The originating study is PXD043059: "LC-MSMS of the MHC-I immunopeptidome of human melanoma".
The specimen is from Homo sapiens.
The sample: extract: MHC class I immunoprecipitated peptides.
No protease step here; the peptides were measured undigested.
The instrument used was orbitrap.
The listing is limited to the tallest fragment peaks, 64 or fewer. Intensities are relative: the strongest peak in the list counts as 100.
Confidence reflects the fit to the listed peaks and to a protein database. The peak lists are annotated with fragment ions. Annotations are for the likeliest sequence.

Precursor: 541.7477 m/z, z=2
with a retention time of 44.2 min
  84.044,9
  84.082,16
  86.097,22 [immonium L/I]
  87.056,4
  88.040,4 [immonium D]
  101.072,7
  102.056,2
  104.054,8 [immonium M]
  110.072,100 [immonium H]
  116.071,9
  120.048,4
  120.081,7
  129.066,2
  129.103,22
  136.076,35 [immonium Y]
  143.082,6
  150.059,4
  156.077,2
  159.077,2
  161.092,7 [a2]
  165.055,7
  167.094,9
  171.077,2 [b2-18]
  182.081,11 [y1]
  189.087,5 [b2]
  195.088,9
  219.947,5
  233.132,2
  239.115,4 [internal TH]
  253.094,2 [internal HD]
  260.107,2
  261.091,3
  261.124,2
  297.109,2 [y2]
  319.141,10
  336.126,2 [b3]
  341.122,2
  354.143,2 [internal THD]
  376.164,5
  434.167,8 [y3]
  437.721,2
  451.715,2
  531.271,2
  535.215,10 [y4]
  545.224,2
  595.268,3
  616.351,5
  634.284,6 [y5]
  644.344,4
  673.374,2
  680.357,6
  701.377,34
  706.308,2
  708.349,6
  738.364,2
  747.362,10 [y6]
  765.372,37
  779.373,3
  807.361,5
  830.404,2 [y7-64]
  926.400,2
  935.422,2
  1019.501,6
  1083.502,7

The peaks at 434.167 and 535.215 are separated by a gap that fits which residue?
Peak-to-peak difference 101.048; matches threonine (T), residue mass 101.048.

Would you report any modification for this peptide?
Yes, oxidation on M3.

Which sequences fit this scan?
STM[Oxidation]LVTHDY (almost certain)